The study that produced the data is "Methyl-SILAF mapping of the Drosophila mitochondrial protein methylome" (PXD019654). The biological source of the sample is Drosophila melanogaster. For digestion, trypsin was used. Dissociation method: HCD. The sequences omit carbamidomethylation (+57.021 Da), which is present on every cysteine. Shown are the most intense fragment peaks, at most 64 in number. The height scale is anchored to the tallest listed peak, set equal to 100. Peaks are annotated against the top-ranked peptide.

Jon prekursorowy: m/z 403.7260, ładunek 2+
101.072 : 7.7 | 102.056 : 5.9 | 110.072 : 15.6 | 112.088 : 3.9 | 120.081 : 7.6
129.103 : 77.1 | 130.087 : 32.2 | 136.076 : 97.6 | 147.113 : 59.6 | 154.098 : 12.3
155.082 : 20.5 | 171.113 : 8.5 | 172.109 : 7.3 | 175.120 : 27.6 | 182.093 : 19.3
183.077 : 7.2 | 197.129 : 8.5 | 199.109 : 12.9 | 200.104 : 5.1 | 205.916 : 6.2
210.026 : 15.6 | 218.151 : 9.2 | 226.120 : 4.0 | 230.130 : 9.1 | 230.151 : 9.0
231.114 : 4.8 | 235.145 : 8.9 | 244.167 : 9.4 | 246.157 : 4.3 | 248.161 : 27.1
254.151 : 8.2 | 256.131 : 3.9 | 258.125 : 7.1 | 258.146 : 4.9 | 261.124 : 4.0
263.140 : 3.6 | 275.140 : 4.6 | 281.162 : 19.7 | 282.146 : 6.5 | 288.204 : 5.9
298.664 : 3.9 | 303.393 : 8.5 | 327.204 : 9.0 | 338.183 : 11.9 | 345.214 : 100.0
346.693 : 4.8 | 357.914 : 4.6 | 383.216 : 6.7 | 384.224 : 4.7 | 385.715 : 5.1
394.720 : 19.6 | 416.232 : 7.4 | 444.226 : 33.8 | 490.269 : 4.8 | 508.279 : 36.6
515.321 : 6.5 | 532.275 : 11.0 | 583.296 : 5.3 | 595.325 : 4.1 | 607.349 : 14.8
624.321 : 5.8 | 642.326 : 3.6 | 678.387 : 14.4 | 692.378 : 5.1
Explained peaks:
m/z 147.113: y1 +K
m/z 248.161: y2 +T
m/z 345.214: y3 +P
m/z 508.279: y4 +Y
m/z 607.349: y5 +V
m/z 678.387: y6 +A
m/z 200.104: b2 +QA
m/z 129.103: y1-H2O
m/z 130.087: y1-NH3
m/z 230.151: y2-H2O
m/z 327.204: y3-H2O
m/z 490.269: y4-H2O
m/z 182.093: b2-H2O
m/z 183.077: b2-NH3
m/z 281.162: b3-H2O
m/z 282.146: b3-NH3
m/z 444.226: b4-H2O
m/z 642.326: b6-H2O
m/z 101.072: a1
m/z 172.109: a2
m/z 394.720: precursor-H2O++
m/z 171.113: internal AV
m/z 199.109: internal PT
m/z 235.145: internal VY-CO
m/z 261.124: internal YP
m/z 263.140: internal VY
m/z 136.076: Imm-Y
ID: QAVYPTK
Est. probability: 0.99
Theoretical neutral mass: 805.4334 Da | Precursor error: +5.0 ppm | Share of listed intensity explained: 69% | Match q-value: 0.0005 | Species: Drosophila melanogaster | Neutral mass: 805.437 Da